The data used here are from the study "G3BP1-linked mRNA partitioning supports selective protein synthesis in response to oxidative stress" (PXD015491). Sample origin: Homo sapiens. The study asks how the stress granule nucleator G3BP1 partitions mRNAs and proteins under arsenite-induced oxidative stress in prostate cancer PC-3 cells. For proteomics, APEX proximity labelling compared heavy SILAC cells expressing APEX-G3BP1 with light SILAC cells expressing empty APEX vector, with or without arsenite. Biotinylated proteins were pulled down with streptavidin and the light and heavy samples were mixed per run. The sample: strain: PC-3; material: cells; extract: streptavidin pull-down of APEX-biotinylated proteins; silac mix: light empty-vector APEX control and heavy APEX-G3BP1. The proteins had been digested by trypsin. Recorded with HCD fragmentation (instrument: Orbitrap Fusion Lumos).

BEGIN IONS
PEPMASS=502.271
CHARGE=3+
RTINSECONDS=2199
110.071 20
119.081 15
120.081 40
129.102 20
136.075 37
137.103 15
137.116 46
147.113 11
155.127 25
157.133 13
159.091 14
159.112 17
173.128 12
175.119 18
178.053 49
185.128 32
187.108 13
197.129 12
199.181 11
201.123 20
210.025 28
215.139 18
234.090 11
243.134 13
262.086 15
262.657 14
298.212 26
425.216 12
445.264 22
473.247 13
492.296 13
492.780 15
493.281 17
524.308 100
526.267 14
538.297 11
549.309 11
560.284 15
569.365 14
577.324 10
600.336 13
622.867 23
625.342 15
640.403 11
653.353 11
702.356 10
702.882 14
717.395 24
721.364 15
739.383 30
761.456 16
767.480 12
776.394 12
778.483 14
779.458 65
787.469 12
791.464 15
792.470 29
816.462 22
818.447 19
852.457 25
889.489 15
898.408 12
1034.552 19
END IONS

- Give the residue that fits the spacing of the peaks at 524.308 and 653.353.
  The gap comes to 129.045. The residue that fits is glutamate (E), residue mass 129.043.

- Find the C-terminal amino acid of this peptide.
  It is arginine (R).

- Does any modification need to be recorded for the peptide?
  Yes, the peptide bears a heavy SILAC label on R13.

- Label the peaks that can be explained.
  110.07 is H immonium, 185.13 is y1, 262.66 is y4 2+, 298.21 is y2, 425.22 is b4, 524.31 is y4, 538.30 is b5, 625.34 is b6, 653.35 is y5, 721.36 is b7-H2O, 739.38 is b7, 852.46 is b8

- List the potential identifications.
  SSIHISNLEPELR[Label:13C(6)15N(4)] (confidence 99%)

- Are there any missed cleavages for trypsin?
  No missed sites.

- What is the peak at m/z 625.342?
  m/z 625.342 represents b6, namely the first 6 residues (SSIHIS), charge 1+.

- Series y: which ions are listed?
  y1, y2, y4 and y5.